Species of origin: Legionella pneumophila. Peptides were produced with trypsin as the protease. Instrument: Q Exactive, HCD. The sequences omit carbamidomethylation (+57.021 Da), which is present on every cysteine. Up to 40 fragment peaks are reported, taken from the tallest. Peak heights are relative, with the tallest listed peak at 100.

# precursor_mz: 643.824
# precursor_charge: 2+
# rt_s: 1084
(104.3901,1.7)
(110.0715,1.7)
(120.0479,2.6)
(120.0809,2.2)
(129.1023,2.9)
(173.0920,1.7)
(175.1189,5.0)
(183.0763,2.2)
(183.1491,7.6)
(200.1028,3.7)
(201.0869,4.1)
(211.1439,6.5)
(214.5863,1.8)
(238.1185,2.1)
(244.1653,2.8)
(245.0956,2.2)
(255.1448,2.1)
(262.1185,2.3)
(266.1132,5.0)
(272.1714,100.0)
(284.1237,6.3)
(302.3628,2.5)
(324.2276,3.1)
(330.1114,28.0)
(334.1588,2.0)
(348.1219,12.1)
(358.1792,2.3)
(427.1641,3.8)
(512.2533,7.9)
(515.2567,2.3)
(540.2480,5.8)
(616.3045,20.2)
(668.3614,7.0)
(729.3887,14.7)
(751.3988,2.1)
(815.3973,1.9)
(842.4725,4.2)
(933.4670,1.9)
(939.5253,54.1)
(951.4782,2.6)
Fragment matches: 175.1189 (y1 +R); 272.1714 (y2 +P); 515.2567 (y4 +QD); 616.3045 (y5 +T); 729.3887 (y6 +I); 842.4725 (y7 +L); 939.5253 (y8 +P); 201.0869 (b2 +EA); 348.1219 (b3 +M[+15.9949]); 255.1448 (y2-NH3); 183.0763 (b2-H2O); 284.1237 (b3-CH4SO); 330.1114 (b3-H2O); 427.1641 (b4-H2O); 540.2480 (b5-H2O); 951.4782 (b9-CH4SO); 173.0920 (a2); 183.1491 (internal PL-CO); 211.1439 (internal PL); 245.0956 (internal M[+15.9949]P); 324.2276 (internal PLI); 358.1792 (internal M[+15.9949]PL); 668.3614 (internal PLITQD)
Leading candidate: EAM[+15.9949]PLITQDPR (prob. 0.99)
PTMs: oxidation on M3 | Monoisotopic mass: 1285.6336 Da | Explained intensity: 86% | Bonds covered: 8 of 10 | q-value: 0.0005 | Measured neutral mass: 1285.633 Da